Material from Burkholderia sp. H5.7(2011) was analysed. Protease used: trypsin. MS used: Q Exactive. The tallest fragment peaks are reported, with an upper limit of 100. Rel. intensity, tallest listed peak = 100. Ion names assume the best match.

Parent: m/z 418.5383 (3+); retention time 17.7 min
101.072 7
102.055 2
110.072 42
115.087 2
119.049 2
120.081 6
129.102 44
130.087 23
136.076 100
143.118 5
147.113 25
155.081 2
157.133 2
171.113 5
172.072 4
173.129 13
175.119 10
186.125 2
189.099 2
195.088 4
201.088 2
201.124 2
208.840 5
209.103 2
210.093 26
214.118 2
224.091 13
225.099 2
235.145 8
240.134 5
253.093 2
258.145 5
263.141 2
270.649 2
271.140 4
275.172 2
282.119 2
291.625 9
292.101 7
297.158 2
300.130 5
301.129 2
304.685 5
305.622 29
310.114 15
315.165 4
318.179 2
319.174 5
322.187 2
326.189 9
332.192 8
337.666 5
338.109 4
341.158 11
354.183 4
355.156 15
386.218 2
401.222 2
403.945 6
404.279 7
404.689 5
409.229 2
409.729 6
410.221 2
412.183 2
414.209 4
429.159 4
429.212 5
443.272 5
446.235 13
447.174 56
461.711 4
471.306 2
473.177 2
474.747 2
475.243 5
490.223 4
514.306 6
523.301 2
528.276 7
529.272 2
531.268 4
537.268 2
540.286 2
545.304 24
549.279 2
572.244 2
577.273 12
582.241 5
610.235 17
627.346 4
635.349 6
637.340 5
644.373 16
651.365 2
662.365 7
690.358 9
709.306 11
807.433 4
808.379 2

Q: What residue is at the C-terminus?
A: It is lysine (K).

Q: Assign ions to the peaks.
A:
m/z 147.113: y1 +K
m/z 275.172: y2 +Q
m/z 332.192: y3 +G
m/z 446.235: y4 +N
m/z 545.304: y5 +V
m/z 644.373: y6 +V
m/z 807.433: y7 +Y
m/z 195.088: b2 +HG
m/z 310.114: b3 +D
m/z 447.174: b4 +H
m/z 224.091: b4^2
m/z 610.235: b5 +Y
m/z 305.622: b5^2
m/z 709.306: b6 +V
m/z 355.156: b6^2
m/z 808.379: b7 +V
m/z 404.689: b7^2
m/z 461.711: b8^2 +N
m/z 490.223: b9^2 +G
m/z 129.102: y1-18
m/z 130.087: y1-17
m/z 258.145: y2-17
m/z 315.165: y3-17
m/z 429.212: y4-17
m/z 528.276: y5-17
m/z 627.346: y6-17
m/z 292.101: b3-18
m/z 429.159: b4-18
m/z 282.119: a3
m/z 582.241: a5
m/z 172.072: NG internal
m/z 186.125: VN-28 internal
m/z 214.118: VN internal
m/z 225.099: DH-28 internal
m/z 235.145: YV-28 internal
m/z 253.093: DH internal
m/z 263.141: YV internal
m/z 271.140: VNG internal
m/z 300.130: NGQ internal
m/z 301.129: HY internal
m/z 473.177: GDHY internal
m/z 101.072: immonium Q
m/z 110.072: immonium H
m/z 136.076: immonium Y

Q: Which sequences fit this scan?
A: HGDHYVVNGQK, probability 99%

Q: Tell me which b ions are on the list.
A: b2, b3, b4, b5, b6, b7, b8 and b9.

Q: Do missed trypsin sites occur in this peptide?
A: No missed cleavages.

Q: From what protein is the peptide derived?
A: Pimeloyl-CoA dehydrogenase large subunit (DM43_5043, A0AA89CI36, Burkholderia cepacia), residues 147 to 157 (shared; other genes: 5).

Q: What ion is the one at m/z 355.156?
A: Ion: b6^2. m/z: 355.156. Corresponds to the first 6 residues (HGDHYV), charge 2+.